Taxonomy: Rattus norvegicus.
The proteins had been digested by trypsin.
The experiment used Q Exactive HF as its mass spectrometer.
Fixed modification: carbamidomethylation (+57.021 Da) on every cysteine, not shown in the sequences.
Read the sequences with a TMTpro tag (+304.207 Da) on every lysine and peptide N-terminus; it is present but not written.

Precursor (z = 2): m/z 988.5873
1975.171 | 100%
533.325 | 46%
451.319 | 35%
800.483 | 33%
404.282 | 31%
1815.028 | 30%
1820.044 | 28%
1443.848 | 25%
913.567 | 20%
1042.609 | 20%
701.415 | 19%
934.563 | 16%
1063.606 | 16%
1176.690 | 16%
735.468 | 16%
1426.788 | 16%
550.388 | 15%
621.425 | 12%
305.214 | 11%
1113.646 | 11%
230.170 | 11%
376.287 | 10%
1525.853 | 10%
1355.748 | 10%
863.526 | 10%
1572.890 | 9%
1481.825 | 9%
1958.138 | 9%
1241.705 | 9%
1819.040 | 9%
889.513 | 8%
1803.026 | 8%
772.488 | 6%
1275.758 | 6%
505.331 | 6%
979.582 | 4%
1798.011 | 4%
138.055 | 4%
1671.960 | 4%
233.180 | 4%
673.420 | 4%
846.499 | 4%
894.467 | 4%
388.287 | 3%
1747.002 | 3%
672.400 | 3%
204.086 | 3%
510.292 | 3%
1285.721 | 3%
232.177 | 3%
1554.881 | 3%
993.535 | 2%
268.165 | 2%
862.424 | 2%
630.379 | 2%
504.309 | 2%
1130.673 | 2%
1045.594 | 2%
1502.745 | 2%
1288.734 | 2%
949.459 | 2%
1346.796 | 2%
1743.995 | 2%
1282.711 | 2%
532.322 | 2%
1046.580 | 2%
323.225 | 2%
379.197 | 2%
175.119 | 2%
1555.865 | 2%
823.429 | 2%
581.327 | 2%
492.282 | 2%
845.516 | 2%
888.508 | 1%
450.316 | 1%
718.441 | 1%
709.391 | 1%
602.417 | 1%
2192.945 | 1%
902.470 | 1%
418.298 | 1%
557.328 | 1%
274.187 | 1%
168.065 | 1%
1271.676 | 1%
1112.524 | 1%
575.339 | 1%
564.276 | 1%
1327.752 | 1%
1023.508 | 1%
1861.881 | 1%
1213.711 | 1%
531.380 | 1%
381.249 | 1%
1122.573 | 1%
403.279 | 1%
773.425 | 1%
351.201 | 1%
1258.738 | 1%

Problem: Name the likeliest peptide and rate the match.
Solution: VEPAVIEAQNAVK
Match confidence: 99%

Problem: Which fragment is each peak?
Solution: 268.165 int(PAV) | 305.214 cleaved tag | 376.287 a1+ | 381.249 int(PAVI) | 404.282 b1+ | 451.319 y1+ | 505.331 a2+ | 510.292 int(PAVIE) | 533.325 b2+ | 550.388 y2+ | 581.327 int(PAVIEA) | 621.425 y3+ | 630.379 b3+ | 673.420 a4+ | 701.415 b4+ | 718.441 y4-NH3+ | 735.468 y4+ | 772.488 a5+ | 800.483 b5+ | 846.499 y5-NH3+ | 863.526 y5+ | 913.567 b6+ | 934.563 y6+ | 979.582 precursor-H2O++ | 1042.609 b7+ | 1045.594 y7-H2O+ | 1046.580 y7-NH3+ | 1063.606 y7+ | 1113.646 b8+ | 1176.690 y8+ | 1213.711 a9+ | 1241.705 b9+ | 1258.738 y9-NH3+ | 1275.758 y9+ | 1327.752 a10+ | 1346.796 y10+ | 1355.748 b10+ | 1426.788 b11+ | 1443.848 y11+ | 1525.853 b12+ | 1554.881 y12-H2O+ | 1555.865 y12-NH3+ | 1572.890 y12+

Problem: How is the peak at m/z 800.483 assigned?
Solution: You are looking at b5+ at m/z 800.483, which corresponds to the first 5 residues (VEPAV), charge 1+.

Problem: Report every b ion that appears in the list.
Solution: b1, b2, b3, b4, b5, b6, b7, b8, b9, b10, b11 and b12.

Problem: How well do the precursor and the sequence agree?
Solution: Error +0.1 ppm vs. calculated m/z 988.5872.

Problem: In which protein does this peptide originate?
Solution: Cytoplasmic dynein 1 heavy chain 1 (Dync1h1, P38650), residues 3283 to 3295; number of other genes with the same peptide: 1.